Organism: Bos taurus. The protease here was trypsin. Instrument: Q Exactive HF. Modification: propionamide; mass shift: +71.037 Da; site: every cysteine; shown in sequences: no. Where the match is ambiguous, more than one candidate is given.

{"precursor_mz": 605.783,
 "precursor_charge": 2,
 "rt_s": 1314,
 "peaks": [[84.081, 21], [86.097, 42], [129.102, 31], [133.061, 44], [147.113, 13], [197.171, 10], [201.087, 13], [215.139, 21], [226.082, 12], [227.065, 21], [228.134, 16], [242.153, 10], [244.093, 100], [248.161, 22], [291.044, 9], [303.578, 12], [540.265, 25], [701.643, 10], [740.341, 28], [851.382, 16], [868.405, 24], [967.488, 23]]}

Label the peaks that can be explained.
b(2) (244.093), y(1)-H2O (129.102), y(6) (740.341), y(4) (540.265), y(7) (868.405), y(8) (967.488), y(2) (248.161), imm K-NH3 (84.081), b(2)-NH3 (227.065), int. QV (228.134), y(7)-NH3 (851.382), y(1) (147.113), int. AE (201.087), b(2)-H2O (226.082)

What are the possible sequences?
* DQVQAEYETK: 99%